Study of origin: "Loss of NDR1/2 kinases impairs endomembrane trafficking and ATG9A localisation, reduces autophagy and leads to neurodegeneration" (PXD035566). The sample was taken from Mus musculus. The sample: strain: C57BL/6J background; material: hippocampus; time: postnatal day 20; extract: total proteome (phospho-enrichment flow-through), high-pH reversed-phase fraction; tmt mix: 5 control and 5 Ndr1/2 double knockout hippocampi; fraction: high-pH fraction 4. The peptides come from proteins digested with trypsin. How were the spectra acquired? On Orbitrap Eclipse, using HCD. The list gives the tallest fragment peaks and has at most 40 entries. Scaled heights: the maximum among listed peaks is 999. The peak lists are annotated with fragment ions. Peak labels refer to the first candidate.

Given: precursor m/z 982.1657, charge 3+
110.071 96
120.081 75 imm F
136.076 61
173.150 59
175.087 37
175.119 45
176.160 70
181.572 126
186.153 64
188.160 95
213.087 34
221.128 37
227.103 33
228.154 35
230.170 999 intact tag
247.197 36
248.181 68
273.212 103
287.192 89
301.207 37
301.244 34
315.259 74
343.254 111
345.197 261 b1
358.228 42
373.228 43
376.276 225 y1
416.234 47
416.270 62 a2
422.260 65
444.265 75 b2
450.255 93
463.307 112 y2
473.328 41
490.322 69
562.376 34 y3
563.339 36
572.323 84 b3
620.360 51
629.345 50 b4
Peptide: (tmt)-DVQGW(ox)GENDRGVSFTFGADVVSK(tmt) (30%)